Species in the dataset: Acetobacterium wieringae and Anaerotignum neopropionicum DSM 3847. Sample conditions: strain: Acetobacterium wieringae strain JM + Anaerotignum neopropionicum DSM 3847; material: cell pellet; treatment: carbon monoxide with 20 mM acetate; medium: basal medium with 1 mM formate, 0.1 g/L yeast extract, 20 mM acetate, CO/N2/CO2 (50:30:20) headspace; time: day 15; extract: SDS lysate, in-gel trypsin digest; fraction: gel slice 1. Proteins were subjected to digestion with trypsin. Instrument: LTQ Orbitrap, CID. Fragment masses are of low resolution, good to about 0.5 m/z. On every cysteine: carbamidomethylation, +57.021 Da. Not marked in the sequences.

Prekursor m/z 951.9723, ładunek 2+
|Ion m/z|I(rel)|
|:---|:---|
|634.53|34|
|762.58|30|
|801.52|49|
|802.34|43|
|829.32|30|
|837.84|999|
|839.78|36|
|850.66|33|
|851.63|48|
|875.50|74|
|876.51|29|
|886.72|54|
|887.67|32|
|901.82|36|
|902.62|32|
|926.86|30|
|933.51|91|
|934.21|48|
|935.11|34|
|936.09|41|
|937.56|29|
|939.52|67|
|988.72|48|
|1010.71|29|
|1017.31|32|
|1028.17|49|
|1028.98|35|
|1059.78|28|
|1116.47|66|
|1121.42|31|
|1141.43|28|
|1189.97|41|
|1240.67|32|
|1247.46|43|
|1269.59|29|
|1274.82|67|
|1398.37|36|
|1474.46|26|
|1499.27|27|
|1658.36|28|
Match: EVPGCLMQILQETQEK (0.99)
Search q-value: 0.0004
From protein: NAD(P)H-dependent oxidoreductase subunit E (hndA_2, A0A1F2PKN6)
Assigned peaks: y7 (875.50); y9 +QI (1116.47); y10 +M (1247.46); y14++ (837.84); b10 (1141.43); b11 +Q (1269.59); y7 isotope (876.51)